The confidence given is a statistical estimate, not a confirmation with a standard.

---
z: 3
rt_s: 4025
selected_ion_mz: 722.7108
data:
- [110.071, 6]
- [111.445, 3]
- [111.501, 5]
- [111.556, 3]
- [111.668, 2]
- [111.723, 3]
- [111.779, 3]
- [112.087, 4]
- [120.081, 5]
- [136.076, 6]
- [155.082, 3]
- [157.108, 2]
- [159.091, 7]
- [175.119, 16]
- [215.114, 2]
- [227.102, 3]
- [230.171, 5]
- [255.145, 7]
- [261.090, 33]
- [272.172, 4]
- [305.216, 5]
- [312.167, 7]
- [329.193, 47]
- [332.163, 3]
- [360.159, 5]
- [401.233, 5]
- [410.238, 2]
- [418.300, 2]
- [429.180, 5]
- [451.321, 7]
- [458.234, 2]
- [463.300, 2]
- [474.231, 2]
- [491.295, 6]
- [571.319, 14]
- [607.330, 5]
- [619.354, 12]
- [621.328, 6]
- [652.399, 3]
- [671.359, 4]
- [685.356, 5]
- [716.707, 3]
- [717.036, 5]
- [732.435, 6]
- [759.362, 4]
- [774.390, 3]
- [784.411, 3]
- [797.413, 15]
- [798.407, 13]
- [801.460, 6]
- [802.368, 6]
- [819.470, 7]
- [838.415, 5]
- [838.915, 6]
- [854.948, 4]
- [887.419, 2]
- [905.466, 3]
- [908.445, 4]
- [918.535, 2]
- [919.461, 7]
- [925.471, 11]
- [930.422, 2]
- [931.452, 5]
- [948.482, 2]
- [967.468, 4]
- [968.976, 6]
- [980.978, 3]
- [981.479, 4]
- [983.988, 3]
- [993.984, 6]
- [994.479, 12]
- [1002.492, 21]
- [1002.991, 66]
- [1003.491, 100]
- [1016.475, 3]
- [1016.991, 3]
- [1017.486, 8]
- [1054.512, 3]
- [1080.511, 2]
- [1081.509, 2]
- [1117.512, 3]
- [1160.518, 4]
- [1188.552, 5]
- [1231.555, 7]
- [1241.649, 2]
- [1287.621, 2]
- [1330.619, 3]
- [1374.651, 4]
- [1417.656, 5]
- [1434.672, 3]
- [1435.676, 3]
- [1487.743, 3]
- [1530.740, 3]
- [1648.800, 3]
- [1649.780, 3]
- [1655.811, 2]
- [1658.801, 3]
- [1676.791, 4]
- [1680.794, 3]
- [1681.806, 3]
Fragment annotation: 112.087 [R-NH3 immonium], 157.108 [y1-H2O], 159.091 [W immonium], 175.119 [y1], 255.145 [y2-NH3], 272.172 [y2], 305.216 [intact tag], 312.167 [y3-NH3], 329.193 [y3], 458.234 [y4], 463.300 [a1], 491.295 [b1], 571.319 [y5], 619.354 [b2], 716.707 [parent-H2O+++], 717.036 [parent-NH3+++], 732.435 [b3], 774.390 [y14++], 797.413 [y7], 801.460 [b4-H2O], 819.470 [b4], 838.415 [y15++], 838.915 [y15++ iso1], 908.445 [y8-NH3], 918.535 [b5], 925.471 [y8], 1160.518 [y10-NH3], 1231.555 [y11-NH3], 1241.649 [b8], 1330.619 [y12-NH3], 1417.656 [y13-NH3], 1434.672 [y13], 1435.676 [y13 iso1], 1530.740 [y14-NH3], 1658.801 [y15-NH3]
Match: (tmtpro)-WQLSVATEQPELEGPR and a sodium ion in place of a proton (+21.982 Da), position not fixed by the fragments (prob. 0.90)
Protein: Nucleolar RNA helicase 2 (DDX21, Q9NR30)
Protein positions: 703-718
Protein's organism: Homo sapiens
Precursor neutral mass: 2165.111 Da

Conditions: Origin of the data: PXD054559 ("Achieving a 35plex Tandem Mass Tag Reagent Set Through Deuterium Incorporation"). Species of origin: Homo sapiens. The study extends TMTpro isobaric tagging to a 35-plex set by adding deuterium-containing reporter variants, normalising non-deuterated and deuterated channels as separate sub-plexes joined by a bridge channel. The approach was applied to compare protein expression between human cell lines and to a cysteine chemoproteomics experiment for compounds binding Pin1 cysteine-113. Recorded for this sample: material: cells. The protease used was trypsin. Fragmentation was carried out by HCD.